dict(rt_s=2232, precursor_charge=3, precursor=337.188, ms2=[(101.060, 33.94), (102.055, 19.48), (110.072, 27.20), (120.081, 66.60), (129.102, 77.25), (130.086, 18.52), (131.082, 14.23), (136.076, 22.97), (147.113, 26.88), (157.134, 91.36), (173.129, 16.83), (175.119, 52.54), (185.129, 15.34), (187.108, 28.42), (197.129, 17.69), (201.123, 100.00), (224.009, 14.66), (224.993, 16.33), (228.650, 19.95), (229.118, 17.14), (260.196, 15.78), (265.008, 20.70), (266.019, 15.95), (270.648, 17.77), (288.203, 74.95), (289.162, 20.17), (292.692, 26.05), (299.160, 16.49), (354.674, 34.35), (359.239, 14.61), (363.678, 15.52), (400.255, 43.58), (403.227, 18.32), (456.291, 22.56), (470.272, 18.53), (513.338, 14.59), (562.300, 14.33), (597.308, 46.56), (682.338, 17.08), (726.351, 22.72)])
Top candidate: ALVEGHDLR (90%)
Mods: none; Elemental formula: C43H72N14O14; Theoretical neutral mass: 1008.5352 Da; Matched intensity: 38%; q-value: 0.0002; Precursor neutral mass: 1008.542 Da; Stretches of unproven order: A1-L2
Interpreted peaks: 175.119 y1; 288.203 y2; 403.227 y3; 270.648 y4²⁺; 597.308 y5; 299.160 y5²⁺; 726.351 y6; 363.678 y6²⁺; 185.129 b2; 354.674 y6-H2O²⁺; 157.134 a2; 102.055 immonium E; 110.072 immonium H

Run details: Cleaved with trypsin. Instrument: Q Exactive HF; fragmentation: HCD.